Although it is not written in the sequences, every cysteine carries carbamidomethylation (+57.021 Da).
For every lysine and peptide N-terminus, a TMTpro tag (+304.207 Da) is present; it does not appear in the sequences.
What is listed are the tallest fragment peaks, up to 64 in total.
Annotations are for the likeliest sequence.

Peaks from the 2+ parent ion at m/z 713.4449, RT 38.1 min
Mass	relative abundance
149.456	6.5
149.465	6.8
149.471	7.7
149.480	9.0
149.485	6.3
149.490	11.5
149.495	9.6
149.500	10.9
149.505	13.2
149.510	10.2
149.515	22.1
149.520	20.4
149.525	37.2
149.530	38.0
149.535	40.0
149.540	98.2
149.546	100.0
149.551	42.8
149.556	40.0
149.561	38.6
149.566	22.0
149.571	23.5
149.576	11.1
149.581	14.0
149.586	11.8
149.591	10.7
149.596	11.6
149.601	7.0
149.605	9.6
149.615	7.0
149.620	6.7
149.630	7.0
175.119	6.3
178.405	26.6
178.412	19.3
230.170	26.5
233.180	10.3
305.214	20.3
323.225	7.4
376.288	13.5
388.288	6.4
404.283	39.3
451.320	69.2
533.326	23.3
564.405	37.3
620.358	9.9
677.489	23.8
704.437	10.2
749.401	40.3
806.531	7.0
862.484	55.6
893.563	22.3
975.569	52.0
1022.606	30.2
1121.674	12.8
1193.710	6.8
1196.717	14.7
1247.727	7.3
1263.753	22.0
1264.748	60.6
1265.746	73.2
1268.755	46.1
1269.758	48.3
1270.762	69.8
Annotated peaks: 305.214 (tag ion), 376.288 (a1), 404.283 (b1), 451.320 (y1), 533.326 (b2), 564.405 (y2), 620.358 (b3), 677.489 (y3), 704.437 (p-H2O 2+), 749.401 (b4), 806.531 (y4), 862.484 (b5), 893.563 (y5), 975.569 (b6), 1022.606 (y6)
Ranking:
#1 VESELLK (50%)
#2 VESELIK (50%)
Neutral mass: 1424.875 Da

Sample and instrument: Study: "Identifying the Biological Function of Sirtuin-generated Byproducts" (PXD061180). Species: Homo sapiens. Sample conditions: strain: HCT116; material: cell lysate; extract: soluble fraction after 48-58 °C heat gradient; multiplexed treatments: water control, O-acetyl-ADP-ribose, ADP-ribose, nicotinamide, NAD, AMP (1 mM each). Digestion was done with trypsin. These are HCD spectra acquired on Orbitrap Fusion Lumos.